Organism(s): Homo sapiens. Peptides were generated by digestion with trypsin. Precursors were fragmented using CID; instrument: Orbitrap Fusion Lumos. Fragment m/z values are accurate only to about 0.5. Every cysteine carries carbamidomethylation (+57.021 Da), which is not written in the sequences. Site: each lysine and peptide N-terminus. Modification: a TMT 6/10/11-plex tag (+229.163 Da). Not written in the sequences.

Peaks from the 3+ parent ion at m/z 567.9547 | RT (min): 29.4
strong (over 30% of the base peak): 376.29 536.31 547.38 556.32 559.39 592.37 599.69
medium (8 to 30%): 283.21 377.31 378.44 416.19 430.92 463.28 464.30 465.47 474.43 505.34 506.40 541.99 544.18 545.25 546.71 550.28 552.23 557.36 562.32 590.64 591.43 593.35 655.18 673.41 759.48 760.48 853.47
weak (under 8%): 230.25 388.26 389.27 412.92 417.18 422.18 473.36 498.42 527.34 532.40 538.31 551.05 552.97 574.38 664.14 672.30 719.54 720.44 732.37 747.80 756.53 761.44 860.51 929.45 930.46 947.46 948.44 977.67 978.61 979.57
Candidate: QDVCQSYSEK - 99%
Modified residues: only the fixed ones; Error: -1.3 ppm; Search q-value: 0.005; From protein: RNA polymerase II-associated protein 3 (RPAP3, Q9H6T3); Location: 516-525; Observed mass: 1700.842 Da
What each peak is: y1 (376.29) | y2 (505.34) | y3 (592.37) | b2 (473.36) | b4 (732.37) | b5 (860.51) | b5^2+ (430.92) | b6 (947.46) | b6^2+ (474.43) | b8^2+ (599.69) | y3-H2O (574.38) | b6-H2O (929.45) | b6-H2O^2+ (465.47) | parent-H2O^3+ (562.32) | y2 M+1 (506.40) | y3 M+1 (593.35)